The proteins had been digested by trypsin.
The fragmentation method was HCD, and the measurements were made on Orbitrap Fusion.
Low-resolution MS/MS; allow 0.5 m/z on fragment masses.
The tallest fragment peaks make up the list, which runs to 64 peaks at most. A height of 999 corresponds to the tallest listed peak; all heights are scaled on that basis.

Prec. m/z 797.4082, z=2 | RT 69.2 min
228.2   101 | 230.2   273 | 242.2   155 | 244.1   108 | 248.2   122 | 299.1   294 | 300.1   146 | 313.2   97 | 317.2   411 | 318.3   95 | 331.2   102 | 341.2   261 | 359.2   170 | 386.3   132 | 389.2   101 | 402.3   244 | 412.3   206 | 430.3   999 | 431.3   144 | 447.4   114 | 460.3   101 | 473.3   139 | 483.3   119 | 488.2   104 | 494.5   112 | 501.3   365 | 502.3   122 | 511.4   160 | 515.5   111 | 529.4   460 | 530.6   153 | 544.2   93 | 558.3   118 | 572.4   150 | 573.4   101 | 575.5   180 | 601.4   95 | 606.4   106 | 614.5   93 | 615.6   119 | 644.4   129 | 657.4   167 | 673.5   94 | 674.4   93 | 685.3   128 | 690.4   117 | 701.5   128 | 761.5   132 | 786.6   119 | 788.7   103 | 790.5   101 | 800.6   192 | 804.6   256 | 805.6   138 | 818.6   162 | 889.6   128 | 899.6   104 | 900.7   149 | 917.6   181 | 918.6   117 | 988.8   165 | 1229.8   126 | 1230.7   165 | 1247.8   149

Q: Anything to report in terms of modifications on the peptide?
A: None.

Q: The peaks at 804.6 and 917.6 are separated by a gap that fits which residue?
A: The interval measures 113.0 and matches leucine or isoleucine (L/I), residue mass 113.1.

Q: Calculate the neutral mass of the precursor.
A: 1592.802 Da; that is (m/z − 1.00728) times 2.

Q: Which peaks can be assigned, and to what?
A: 248.2 is y3 +AAS, 606.4 is y7, 790.5 is y9 +LA, 317.2 is b3 +STQ, 430.3 is b4 +L, 529.4 is b5 +V, 657.4 is b6 +Q, 804.6 is b7 +F, 917.6 is b8 +L, 988.8 is b9 +A, 1247.8 is b12 +DSG, 412.3 is b4-H2O, 511.4 is b5-H2O, 786.6 is b7-H2O, 899.6 is b8-H2O, 1229.8 is b12-H2O, 1230.7 is b12-NH3, 402.3 is a4, 889.6 is a8, 788.7 is precursor-H2O(2+), 431.3 is b4+i, 805.6 is b7+i, 918.6 is b8+i

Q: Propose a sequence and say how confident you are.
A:
1. STQLVQFLADSGVAAS [99%]

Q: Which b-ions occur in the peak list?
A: b3, b4, b5, b6, b7, b8, b9 and b12.

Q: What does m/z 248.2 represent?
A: m/z: 248.2 | Ion: y3 | Description: the last 3 residues (AAS), charge 1+

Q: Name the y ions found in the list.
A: y3, y7 and y9.